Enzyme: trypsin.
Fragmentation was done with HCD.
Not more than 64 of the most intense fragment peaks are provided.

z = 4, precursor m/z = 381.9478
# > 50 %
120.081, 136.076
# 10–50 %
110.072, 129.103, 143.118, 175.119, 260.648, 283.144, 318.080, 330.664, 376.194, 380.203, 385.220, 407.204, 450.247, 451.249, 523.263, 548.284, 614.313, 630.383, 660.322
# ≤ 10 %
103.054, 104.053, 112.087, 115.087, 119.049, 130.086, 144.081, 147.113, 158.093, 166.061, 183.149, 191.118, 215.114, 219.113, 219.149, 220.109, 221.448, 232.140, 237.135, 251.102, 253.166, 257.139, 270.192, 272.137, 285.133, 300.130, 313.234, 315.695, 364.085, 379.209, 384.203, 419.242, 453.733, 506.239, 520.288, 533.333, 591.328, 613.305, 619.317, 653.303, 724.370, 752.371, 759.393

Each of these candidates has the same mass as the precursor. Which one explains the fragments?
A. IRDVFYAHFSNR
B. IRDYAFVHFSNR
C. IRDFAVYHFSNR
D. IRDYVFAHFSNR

B: IRDYAFVHFSNR. For the b and y ions, the match counts are 7 for A, 12 for B, 7 for C and 8 for D.

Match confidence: near certain, 99%
Ion assignments:
120.081 Imm-F
136.076 Imm-Y
523.263 y4
330.664 y5++
110.072 Imm-H
385.220 b3
660.322 y5
175.119 y1
548.284 b4
376.194 y3
380.203 y6++
520.288 a4
253.166 b2-NH3
191.118 int AF-CO
219.113 int AF
237.135 int VH
112.087 Imm-R-NH3
158.093 y1-NH3
506.239 y4-NH3
384.203 int FVH
453.733 y7++
272.137 y2-NH3
285.133 int HF
257.139 int HF-CO
591.328 a5
759.393 y6
619.317 b5
270.192 b2